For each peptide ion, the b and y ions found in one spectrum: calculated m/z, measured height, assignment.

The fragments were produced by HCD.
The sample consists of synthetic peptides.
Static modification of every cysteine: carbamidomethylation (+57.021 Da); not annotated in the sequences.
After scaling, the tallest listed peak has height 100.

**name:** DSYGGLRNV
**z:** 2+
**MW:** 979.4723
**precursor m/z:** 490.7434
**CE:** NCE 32
	118.086:1% [y1+]
	203.066:8% [b2+]
	232.129:1% [y2+]
	388.230:5% [y3+]
	389.714:3% [y7++]
	501.314:4% [y4+]
	558.336:24% [y5+]
	615.357:100% [y6+]
	749.358:2% [b7+]
	778.421:28% [y7+]
END

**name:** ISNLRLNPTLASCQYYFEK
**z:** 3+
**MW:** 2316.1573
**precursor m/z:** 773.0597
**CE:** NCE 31
	147.113:42% [y1+]
	201.123:27% [b2+]
	276.155:22% [y2+]
	315.166:6% [b3+]
	406.243:17% [b7++]
	423.224:43% [y3+]
	505.293:28% [b9++]
	561.835:10% [b10++]
	584.352:12% [b5+]
	586.287:51% [y4+]
	697.436:12% [b6+]
	749.350:27% [y5+]
	753.850:6% [y12++]
	811.478:100% [b7+]
	877.409:23% [y6+]
	1009.579:34% [b9+]
	1037.440:28% [y7+]
	1059.028:8% [y17++]
	1102.544:15% [y18++]
	1122.663:20% [b10+]
	1124.472:67% [y8+]
	1193.700:14% [b11+]
	1195.509:63% [y9+]
	1308.593:28% [y10+]
	1440.763:6% [b13+]
END

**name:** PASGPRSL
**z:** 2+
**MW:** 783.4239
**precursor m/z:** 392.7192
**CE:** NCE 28
	132.102:3% [y1+]
	169.097:29% [b2+]
	219.134:1% [y2+]
	256.129:5% [b3+]
	327.172:3% [b7++]
	472.288:6% [y4+]
	529.309:16% [y5+]
	616.341:100% [y6+]
	687.378:88% [y7+]
END

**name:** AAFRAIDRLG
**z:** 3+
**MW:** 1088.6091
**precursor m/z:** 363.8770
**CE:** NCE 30
	143.081:8% [b2+]
	189.123:3% [y2+]
	345.224:16% [y3+]
	400.741:5% [y7++]
	446.251:3% [b4+]
	460.251:8% [y4+]
	474.275:98% [y8++]
	509.793:100% [y9++]
	517.288:2% [b5+]
	573.336:6% [y5+]
	644.373:19% [y6+]
END

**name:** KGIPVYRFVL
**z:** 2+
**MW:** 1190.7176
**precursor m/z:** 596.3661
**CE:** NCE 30
	186.124:6% [b2+]
	299.208:40% [b3+]
	447.266:11% [y7++]
	481.285:2% [b8++]
	503.808:2% [y8++]
	530.819:7% [b9++]
	534.340:2% [y4+]
	697.403:4% [y5+]
	796.472:4% [y6+]
	893.524:100% [y7+]
	1006.608:3% [y8+]
	1063.630:15% [y9+]
END

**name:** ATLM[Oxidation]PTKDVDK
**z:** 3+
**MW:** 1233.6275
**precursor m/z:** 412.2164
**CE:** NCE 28
	147.113:9% [y1+]
	173.092:13% [b2+]
	181.108:2% [y3++]
	262.140:6% [y2+]
	361.208:8% [y3+]
	401.719:17% [y7++]
	475.237:32% [y8++]
	476.235:9% [y4+]
	531.779:17% [y9++]
	582.302:14% [y10++]
	604.330:7% [y5+]
	705.378:6% [y6+]
	802.430:100% [y7+]
	949.466:7% [y8+]
END

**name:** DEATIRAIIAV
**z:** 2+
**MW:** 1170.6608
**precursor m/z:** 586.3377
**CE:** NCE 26
	118.086:21% [y1+]
	189.123:54% [y2+]
	245.077:28% [b2+]
	302.207:8% [y3+]
	316.114:8% [b3+]
	379.196:10% [b7++]
	417.162:6% [b4+]
	435.738:21% [b8++]
	492.280:11% [b9++]
	527.798:5% [b10++]
	642.430:8% [y6+]
	686.347:4% [b6+]
	755.514:8% [y7+]
	757.384:19% [b7+]
	856.561:21% [y8+]
	870.468:76% [b8+]
	927.599:24% [y9+]
	983.552:100% [b9+]
	1054.589:33% [b10+]
END

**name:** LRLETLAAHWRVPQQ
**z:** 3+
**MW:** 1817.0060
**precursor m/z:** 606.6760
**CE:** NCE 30
	147.076:72% [y1+]
	270.192:7% [b2+]
	275.135:7% [y2+]
	363.729:3% [b6++]
	372.188:59% [y3+]
	399.248:10% [b7++]
	471.256:10% [y4+]
	475.751:90% [y7++]
	503.296:55% [b9++]
	511.270:21% [y8++]
	512.319:7% [b4+]
	546.789:10% [y9++]
	596.335:17% [b10++]
	603.331:3% [y10++]
	613.367:17% [b5+]
	627.357:41% [y5+]
	653.854:7% [y11++]
	674.386:62% [b11++]
	723.920:62% [b12++]
	726.451:21% [b6+]
	772.446:3% [b13++]
	774.918:10% [y13++]
	797.488:34% [b7+]
	813.437:100% [y6+]
	836.476:79% [b14++]
	868.525:93% [b8+]
	950.495:24% [y7+]
	1005.584:3% [b9+]
	1021.533:7% [y8+]
END

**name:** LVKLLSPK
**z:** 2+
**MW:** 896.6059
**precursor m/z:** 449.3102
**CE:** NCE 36
	147.113:21% [y1+]
	213.160:15% [b2+]
	244.166:95% [y2+]
	331.198:69% [y3+]
	341.255:5% [b3+]
	343.234:21% [y6++]
	392.768:7% [y7++]
	444.282:30% [y4+]
	454.339:12% [b4+]
	557.366:69% [y5+]
	567.423:1% [b5+]
	654.455:3% [b6+]
	685.461:100% [y6+]
	784.529:20% [y7+]
END

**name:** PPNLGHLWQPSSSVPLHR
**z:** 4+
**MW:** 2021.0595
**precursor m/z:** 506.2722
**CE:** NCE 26
	175.119:4% [y1+]
	261.661:53% [y4++]
	308.664:2% [b6++]
	311.195:2% [y5++]
	312.178:8% [y2+]
	425.262:9% [y3+]
	458.245:4% [b8++]
	490.270:8% [y9++]
	522.315:100% [y4+]
	570.801:2% [b10++]
	614.317:8% [b11++]
	616.320:5% [b6+]
	621.383:2% [y5+]
	642.343:1% [y17+++]
	657.833:4% [b12++]
	701.349:13% [b13++]
	708.415:3% [y6+]
	729.404:4% [b7+]
	750.883:2% [b14++]
	795.447:4% [y7+]
	882.479:1% [y8+]
	915.484:5% [b8+]
	979.532:2% [y9+]
	1043.542:14% [b9+]
END